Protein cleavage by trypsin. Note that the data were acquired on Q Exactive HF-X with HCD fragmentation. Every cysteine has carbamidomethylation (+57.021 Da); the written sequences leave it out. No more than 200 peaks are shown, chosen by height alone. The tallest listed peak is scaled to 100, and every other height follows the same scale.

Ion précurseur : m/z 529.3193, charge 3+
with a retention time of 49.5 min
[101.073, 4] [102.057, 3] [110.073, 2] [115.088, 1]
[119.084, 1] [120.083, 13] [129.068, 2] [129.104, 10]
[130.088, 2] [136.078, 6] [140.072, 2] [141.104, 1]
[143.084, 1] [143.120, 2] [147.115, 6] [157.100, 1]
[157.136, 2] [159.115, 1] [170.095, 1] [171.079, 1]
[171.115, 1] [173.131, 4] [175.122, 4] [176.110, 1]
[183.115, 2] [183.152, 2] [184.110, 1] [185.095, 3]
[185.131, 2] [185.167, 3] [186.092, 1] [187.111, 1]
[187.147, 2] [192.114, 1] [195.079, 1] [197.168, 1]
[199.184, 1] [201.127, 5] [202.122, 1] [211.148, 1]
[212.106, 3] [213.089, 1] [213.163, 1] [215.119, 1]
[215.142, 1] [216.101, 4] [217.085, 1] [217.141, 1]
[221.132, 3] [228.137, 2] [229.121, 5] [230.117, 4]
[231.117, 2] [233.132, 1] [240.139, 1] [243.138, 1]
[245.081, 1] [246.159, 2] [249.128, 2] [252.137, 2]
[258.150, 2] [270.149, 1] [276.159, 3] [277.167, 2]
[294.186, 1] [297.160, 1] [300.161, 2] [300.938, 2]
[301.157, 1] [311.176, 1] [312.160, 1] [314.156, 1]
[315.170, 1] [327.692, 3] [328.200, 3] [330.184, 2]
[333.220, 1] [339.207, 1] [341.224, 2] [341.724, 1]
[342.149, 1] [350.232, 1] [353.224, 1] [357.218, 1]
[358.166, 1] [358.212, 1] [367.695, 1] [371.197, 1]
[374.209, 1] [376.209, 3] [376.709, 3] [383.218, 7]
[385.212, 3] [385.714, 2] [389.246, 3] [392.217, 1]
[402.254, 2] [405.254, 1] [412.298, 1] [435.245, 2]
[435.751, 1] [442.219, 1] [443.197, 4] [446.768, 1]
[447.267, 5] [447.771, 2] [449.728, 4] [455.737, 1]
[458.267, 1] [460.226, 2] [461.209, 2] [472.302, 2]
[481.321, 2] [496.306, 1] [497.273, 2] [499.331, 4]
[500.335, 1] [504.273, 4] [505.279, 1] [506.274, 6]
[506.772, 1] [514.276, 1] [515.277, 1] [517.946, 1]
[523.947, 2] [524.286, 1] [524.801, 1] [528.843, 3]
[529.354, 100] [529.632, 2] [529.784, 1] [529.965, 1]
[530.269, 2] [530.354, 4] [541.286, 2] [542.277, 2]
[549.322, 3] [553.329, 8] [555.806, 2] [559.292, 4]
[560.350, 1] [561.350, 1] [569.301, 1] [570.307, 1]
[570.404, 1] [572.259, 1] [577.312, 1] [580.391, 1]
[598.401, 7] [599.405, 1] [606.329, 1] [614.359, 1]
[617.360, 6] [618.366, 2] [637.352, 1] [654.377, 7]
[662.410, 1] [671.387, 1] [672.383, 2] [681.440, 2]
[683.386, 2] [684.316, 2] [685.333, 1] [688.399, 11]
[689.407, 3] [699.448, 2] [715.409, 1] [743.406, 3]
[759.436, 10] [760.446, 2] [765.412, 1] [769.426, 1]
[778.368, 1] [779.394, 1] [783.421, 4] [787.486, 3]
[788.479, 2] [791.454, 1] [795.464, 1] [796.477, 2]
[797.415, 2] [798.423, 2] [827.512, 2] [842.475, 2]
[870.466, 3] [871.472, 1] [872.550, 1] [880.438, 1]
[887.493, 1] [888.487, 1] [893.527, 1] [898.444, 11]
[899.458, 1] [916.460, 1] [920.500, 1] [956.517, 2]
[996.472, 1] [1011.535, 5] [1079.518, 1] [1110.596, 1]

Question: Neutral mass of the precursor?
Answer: A neutral mass of 1584.936 Da follows from (m/z − 1.00728) × 3.

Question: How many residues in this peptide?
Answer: Its length is 15 residues.

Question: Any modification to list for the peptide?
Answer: None to report.

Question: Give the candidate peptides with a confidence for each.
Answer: KIGISVTQAALDIEK - 99%

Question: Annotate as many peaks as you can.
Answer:
mz,ion
101.073,Imm-Q
102.057,Imm-E
129.104,y1-18
130.088,y1-17
141.104,b3-18^2
147.115,y1
258.150,y2-18
276.159,y2
300.161,int ALD
301.157,int TQA
341.224,b7-18^2
341.724,b7-18^2 isotope
350.232,b7^2
357.218,int GISV
358.166,int DIE
371.197,int AALD
389.246,y3
405.254,b8-18^2
412.298,b4
435.245,y8-18^2
435.751,y8-18^2 isotope
481.321,b5-18
499.331,b5
500.335,b5 isotope
504.273,y4
505.279,y4 isotope
570.404,a6
580.391,b6-18
598.401,b6
599.405,b6 isotope
617.360,y5
618.366,y5 isotope
681.440,b7-18
688.399,y6
689.407,y6 isotope
699.448,b7
759.436,y7
760.446,y7 isotope
827.512,b8
870.466,y8-17
871.472,y8-17 isotope
887.493,y8

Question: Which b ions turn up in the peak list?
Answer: b4, b5, b6, b7 and b8.

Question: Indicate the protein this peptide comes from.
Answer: DUF2479 domain-containing protein (CNY62_01450, A0A1D2KT36, Brochothrix thermosphacta), residues 178 to 192.

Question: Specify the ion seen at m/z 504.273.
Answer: The peak at m/z 504.273 comes from y4, that is, the last 4 residues (DIEK), charge 1+.

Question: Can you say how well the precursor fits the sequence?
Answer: The error is +17.3 ppm, given a calculated m/z of 529.3102.